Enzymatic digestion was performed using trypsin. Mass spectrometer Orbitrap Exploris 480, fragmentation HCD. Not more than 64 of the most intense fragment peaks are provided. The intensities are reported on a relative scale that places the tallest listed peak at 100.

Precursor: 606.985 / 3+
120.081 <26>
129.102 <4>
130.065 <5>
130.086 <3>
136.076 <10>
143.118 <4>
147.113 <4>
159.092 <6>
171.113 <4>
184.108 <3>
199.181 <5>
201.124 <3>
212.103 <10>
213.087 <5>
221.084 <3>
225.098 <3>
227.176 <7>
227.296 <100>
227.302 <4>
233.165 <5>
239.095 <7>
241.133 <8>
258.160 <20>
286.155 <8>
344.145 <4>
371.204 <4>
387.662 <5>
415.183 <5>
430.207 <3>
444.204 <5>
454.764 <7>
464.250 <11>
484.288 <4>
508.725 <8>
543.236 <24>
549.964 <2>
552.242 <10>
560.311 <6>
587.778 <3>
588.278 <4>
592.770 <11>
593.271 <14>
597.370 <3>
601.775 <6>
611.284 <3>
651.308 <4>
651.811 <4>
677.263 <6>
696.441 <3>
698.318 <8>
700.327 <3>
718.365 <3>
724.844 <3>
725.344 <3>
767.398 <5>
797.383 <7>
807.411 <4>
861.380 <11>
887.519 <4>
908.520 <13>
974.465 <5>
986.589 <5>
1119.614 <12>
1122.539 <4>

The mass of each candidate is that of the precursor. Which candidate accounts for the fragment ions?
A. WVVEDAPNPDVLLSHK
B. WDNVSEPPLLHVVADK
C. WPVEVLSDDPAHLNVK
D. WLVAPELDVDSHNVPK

(A)
Matching b and y ions: 13 for A, 1 for B, 1 for C and 1 for D.

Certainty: 99%
Fragment annotation: y1-18 = 129.102, y1-17 = 130.086, y1 = 147.113, imm(W) = 159.092, a2 = 258.160, b2 = 286.155, internal VED = 344.145, y3 = 371.204, internal VEDA = 415.183, y8^2 = 454.764, y4 = 484.288, y10^2 = 560.311, y5 = 597.370, b5-18 = 611.284, y6 = 696.441, b6 = 700.327, y14^2 = 767.398, b7 = 797.383, y8 = 908.520, y10 = 1119.614